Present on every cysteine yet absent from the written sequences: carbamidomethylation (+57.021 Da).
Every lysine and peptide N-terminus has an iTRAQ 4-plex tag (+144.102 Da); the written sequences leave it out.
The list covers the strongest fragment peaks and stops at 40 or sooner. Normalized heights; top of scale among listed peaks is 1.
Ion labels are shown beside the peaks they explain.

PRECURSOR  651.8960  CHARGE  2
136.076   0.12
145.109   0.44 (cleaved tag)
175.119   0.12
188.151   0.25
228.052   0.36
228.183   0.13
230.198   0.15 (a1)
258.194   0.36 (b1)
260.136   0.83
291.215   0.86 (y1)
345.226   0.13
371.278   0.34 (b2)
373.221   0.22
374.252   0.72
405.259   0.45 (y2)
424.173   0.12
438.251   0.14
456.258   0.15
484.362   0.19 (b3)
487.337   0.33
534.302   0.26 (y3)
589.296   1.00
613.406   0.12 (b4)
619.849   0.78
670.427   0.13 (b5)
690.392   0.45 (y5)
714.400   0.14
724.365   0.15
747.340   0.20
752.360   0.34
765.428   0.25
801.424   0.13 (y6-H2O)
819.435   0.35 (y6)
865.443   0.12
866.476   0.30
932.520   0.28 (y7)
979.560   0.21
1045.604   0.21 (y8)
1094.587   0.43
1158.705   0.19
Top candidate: LLLEGVENK, 99%
Calculated mass: 1301.7798 Da
Mass error: -1.8 ppm
Explained intensity: 38%
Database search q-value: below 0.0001
Protein: Long-chain-fatty-acid--CoA ligase 1 (Acsl1, P41216)
Residues: 209-217
Order taken from the database: none

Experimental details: Organism of origin: Mus musculus. The sample: material: sperm; itraq mix: Cmtm4 knockout and wild type. Proteins were digested with trypsin. MS used: Q Exactive.